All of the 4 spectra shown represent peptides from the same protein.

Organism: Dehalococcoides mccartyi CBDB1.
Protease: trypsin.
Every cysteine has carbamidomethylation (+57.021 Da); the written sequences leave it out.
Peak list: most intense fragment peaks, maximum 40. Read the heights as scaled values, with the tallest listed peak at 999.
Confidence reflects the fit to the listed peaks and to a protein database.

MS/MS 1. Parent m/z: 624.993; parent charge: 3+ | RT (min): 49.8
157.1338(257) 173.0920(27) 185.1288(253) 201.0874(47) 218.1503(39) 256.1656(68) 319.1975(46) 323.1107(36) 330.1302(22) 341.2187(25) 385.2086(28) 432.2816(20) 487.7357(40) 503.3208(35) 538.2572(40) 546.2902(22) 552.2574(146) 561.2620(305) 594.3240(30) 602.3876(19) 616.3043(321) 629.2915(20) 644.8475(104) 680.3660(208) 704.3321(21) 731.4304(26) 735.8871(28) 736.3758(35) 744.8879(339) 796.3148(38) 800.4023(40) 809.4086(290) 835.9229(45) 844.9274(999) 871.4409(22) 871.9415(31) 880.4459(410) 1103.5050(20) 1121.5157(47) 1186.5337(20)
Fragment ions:
a2 157.13
internal AT 173.09
b2 185.13
internal AE 201.09
y2 218.15
b3 256.17
y3 319.20
internal AEE 330.13
b4 385.21
y4 432.28
y5 503.32
y11(2+) 594.32
y6 602.39
y12(2+) 644.85
y13(2+) 680.37
y7 731.43
y14-18(2+) 735.89
y14-17(2+) 736.38
y14(2+) 744.89
y15-18(2+) 800.40
y15(2+) 809.41
y16-18(2+) 835.92
y16(2+) 844.93
y17-18(2+) 871.44
y17-18(2+) 13C 871.94
y17(2+) 880.45
Proposed peptide: LAAEEATNRADEVALTAK - 0.99

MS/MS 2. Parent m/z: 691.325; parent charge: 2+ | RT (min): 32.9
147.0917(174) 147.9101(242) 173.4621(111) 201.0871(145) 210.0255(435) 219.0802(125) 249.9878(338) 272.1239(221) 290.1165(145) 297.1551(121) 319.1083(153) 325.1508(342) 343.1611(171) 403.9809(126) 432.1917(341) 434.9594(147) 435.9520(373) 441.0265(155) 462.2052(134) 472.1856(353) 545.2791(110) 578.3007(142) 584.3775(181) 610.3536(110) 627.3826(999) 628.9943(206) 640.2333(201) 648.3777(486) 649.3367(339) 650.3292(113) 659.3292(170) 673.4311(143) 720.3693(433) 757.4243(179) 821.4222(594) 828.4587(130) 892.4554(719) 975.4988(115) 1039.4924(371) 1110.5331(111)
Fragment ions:
b2 201.09
b3 272.12
internal AAM(+15.99) 290.12
b4-18 325.15
b4 343.16
b5-18 472.19
y6 578.30
y7 649.34
prec-64(2+) 659.33
y8 720.37
y9-64 757.42
y9 821.42
y10-64 828.46
y10 892.46
y11-64 975.50
y11 1039.49
y12 1110.53
Proposed peptide: EAAAM(+15.99)ATAAAM(+15.99)AAAK - 0.99

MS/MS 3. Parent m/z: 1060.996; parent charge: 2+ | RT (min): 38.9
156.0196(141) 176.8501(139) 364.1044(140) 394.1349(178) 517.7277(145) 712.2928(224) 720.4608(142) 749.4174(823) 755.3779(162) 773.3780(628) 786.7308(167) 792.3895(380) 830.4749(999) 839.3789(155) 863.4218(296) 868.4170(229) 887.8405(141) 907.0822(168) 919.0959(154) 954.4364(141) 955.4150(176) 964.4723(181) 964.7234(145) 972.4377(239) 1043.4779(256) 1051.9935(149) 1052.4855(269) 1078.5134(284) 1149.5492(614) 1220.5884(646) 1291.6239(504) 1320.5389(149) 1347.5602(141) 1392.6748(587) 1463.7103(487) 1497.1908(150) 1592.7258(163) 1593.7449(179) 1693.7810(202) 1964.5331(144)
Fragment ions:
b8-17 712.29
y7 792.39
y8 863.42
b11-18 954.44
b11-17 955.42
y9 964.47
b11 972.44
b12 1043.48
prec-18(2+) 1051.99
prec-17(2+) 1052.49
y10 1078.51
y11 1149.55
y12 1220.59
y13 1291.62
y14 1392.67
y15 1463.71
Proposed peptide: AGNNATEATAAANTATTEANTR - 0.99

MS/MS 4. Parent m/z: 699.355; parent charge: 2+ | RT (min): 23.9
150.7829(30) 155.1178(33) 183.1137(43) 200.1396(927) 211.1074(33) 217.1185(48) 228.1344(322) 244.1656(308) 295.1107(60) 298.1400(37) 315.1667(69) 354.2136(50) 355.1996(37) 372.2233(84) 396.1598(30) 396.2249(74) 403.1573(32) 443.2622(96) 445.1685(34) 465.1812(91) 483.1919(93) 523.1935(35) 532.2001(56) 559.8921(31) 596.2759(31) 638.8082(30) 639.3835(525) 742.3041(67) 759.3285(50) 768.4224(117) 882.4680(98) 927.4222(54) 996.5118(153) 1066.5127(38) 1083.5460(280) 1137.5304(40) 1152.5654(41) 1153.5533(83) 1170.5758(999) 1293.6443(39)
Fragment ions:
a2 200.14
b2-17 211.11
b2 228.13
y2 244.17
b3-17 298.14
b3 315.17
y3-18 354.21
y3-17 355.20
y3 372.22
internal PVAQ 396.22
internal SSNN 403.16
y4 443.26
internal SNNE 445.17
y6 639.38
b7-17 742.30
b7 759.33
y7 768.42
y8 882.47
y9 996.51
y10-17 1066.51
y10 1083.55
y11-18 1152.57
y11-17 1153.55
y11 1170.58
Proposed peptide: NISSNNEPVAQPK - 0.99

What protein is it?
Methyl-accepting transducer domain-containing protein (cbdbA727, A0A916NZ72).

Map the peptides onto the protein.
NISSNNEPVAQPK (6-18), EAAAMATAAAMAAAK (279-293), LAAEEATNRADEVALTAK (546-563), AGNNATEATAAANTATTEANTR (601-622).

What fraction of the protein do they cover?
68 of the 843 residues, or 8%.